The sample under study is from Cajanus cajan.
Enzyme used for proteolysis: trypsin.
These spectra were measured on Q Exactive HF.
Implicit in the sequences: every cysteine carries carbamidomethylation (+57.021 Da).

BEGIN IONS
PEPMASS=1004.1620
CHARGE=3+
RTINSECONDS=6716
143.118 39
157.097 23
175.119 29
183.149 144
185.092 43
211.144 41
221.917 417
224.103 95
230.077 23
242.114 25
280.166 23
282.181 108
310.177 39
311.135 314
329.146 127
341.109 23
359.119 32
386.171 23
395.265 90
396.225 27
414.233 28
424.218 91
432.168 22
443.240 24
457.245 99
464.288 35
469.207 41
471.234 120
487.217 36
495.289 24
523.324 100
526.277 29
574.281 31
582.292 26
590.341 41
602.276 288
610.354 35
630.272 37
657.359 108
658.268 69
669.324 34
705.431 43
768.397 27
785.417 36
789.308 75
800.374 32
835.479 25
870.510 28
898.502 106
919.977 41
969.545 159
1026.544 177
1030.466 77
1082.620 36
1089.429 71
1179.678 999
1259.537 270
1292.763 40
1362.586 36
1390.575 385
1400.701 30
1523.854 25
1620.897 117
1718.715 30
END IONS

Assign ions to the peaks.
{"1179.678": "y10", "1390.575": "b12", "602.276": "b5", "1259.537": "b11", "969.545": "y8", "183.149": "int IP-CO", "329.146": "int PSGS", "471.234": "b4", "1620.897": "y15", "657.359": "y5", "282.181": "int PLA", "898.502": "y7", "523.324": "int PLALQ", "457.245": "y3", "224.103": "int PSG-H2O", "395.265": "int IPLA", "1030.466": "b9", "658.268": "int PTTEND", "185.092": "int PS", "590.341": "y10++", "211.144": "int IP", "1292.763": "y11", "310.177": "y2", "143.118": "a2", "630.272": "b11++", "1362.586": "a12", "785.417": "y6", "1082.620": "y9", "610.354": "int PLALQS", "800.374": "b7", "359.119": "int END", "574.281": "a5", "1718.715": "b16", "768.397": "y6-NH3", "242.114": "int PSG", "1523.854": "y14", "443.240": "a4", "230.077": "int ND", "157.097": "int PS-CO", "341.109": "int END-H2O", "432.168": "int YHM"}

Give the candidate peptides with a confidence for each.
AVYHMPTTENDMPSGSIPLALQSLFYK
Probability: 0.99
Other candidates: none in contention